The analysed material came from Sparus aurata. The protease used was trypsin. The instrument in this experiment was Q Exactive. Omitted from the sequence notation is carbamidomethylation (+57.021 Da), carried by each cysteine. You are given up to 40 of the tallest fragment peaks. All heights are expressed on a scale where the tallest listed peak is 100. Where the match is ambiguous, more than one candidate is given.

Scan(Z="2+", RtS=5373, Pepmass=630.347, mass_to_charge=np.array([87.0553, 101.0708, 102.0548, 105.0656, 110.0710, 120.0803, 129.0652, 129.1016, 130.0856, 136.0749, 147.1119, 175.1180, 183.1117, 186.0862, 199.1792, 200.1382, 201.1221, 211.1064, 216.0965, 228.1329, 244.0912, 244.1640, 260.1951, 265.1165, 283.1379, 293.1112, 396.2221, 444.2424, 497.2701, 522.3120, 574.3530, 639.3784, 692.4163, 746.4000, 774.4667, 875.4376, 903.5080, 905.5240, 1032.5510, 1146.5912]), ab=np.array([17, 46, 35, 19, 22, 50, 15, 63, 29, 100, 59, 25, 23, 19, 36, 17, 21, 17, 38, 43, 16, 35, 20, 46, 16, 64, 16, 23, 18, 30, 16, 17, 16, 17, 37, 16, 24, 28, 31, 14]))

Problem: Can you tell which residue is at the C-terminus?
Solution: Lysine, i.e. K.

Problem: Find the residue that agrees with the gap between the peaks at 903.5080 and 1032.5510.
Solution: Observed difference: 129.0430. Matching residue: glutamate (E). Residue mass: 129.0426.

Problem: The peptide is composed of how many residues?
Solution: It has 11 residues.

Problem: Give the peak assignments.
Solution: y1 (147.1119), y2 (260.1951), y5 (574.3530), y7 (774.4667), y8 (903.5080), y9 (1032.5510), y10 (1146.5912), b2 (228.1329), y1-H2O (129.1016), y1-NH3 (130.0856), b2-NH3 (211.1064), a2 (200.1382), imm N (87.0553), imm E (102.0548)

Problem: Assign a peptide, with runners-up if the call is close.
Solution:
#1 INEESLNSILK [0.99]

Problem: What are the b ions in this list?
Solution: b2.

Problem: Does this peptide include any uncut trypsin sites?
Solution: No.